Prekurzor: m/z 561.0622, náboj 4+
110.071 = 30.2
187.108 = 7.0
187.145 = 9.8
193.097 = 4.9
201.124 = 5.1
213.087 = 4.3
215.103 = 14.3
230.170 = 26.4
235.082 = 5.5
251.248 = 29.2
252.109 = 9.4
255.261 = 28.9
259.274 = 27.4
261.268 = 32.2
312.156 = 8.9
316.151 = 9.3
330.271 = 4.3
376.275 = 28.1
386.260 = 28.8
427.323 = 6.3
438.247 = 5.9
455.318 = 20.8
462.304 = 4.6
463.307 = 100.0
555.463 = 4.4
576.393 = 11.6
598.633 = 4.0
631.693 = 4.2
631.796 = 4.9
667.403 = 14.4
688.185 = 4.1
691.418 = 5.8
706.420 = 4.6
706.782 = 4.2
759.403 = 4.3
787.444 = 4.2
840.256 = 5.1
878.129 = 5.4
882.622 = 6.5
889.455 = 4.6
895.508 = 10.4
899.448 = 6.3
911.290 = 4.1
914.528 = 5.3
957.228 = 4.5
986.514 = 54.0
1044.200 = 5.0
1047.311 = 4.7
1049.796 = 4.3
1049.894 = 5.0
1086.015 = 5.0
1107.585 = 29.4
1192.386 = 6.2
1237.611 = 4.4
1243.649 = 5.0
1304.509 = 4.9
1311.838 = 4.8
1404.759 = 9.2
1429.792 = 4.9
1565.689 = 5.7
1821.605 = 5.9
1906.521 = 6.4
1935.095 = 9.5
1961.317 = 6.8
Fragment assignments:
| m/z | ion |
|---|---|
| 376.275 | y1 |
| 463.307 | y2 |
| 576.393 | y3 |
| 691.418 | y4 |
| 895.508 | y6 |
| 1107.585 | y8 |
| 215.103 | b2 |
| 316.151 | b3 |
| 187.108 | a2 |
| 706.420 | internal-NHPK[TMT6plex] |
| 110.071 | imm. H |
| 230.170 | intact tag |
Peptide call: VDTINHPK[TMT6plex]PDFGDISK[TMT6plex]
Match probability: 99%
Modifications: a TMT 6/10/11-plex tag on K8 and a TMT 6/10/11-plex tag on K16
Chemical formula: C95[13C]8H163N23[15N]2O30
Error: -0.4 ppm
Explained intensity: 37%
Cleavages seen: 8 of 15
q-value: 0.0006
Protein's organism: Mytilus galloprovincialis

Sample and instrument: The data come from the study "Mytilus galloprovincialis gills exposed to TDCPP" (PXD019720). Organism(s): Mytilus galloprovincialis. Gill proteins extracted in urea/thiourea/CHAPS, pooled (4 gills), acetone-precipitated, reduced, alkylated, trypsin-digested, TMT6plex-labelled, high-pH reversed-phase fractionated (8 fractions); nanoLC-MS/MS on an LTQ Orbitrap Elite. The sample: run type: fraction series; material: gills; mixed conditions: control, solvent control (acetone) and TDCPP 10 µg/L at 7 and 28 days; extract: high pH reversed-phase peptide fraction; fraction: fraction 4. Proteins were digested with trypsin. The peptides were measured on LTQ Orbitrap Elite.